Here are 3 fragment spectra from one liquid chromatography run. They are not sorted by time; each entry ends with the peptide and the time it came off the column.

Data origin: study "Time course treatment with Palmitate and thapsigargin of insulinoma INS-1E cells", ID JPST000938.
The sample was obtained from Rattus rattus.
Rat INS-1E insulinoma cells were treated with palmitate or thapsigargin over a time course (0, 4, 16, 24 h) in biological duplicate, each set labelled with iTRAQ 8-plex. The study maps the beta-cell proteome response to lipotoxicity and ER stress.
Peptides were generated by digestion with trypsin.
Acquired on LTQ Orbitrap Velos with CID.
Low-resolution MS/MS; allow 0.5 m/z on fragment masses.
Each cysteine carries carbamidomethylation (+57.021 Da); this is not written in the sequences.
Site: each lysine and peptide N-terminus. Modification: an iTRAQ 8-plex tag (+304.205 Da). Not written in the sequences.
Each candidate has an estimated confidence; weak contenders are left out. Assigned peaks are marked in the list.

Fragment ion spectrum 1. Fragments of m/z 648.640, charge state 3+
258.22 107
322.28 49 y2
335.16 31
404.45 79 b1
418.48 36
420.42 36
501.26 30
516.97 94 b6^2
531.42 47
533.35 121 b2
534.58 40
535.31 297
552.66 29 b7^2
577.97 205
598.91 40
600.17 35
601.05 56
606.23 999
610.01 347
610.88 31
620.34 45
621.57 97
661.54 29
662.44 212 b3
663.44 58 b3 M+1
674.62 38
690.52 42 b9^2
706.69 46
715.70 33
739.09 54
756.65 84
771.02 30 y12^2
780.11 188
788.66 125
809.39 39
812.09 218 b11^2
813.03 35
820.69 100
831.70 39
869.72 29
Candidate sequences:
1. VEEVRDAM(ox)ENEM(ox)R 99%
Recorded at 32.1 min

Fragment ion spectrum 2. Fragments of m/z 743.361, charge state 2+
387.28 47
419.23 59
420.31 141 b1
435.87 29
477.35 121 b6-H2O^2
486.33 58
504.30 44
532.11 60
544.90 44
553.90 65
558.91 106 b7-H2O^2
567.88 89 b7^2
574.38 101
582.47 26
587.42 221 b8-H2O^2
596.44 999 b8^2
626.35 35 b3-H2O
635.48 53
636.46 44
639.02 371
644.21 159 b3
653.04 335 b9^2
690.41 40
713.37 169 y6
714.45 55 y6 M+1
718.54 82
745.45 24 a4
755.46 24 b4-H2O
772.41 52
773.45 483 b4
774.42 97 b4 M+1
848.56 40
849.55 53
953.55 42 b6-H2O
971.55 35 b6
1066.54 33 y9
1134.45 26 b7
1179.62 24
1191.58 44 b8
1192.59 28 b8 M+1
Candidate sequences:
1. DSHEPTYGIY 99%
Recorded at 39.8 min

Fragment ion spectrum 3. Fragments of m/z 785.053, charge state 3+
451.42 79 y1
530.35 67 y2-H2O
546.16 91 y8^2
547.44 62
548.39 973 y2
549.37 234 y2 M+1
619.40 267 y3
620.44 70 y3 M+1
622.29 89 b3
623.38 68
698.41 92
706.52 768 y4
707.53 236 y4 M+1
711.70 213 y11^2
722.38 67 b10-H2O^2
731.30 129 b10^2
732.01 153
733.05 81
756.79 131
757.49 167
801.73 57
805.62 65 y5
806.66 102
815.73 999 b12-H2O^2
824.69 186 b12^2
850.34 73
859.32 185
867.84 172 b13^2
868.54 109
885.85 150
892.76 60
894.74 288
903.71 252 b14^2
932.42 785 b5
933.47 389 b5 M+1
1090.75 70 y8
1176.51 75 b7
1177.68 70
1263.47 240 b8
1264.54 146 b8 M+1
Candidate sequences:
1. SDDYM(ox)PM(ox)SPTSVSAPK 99%
Recorded at 35.7 min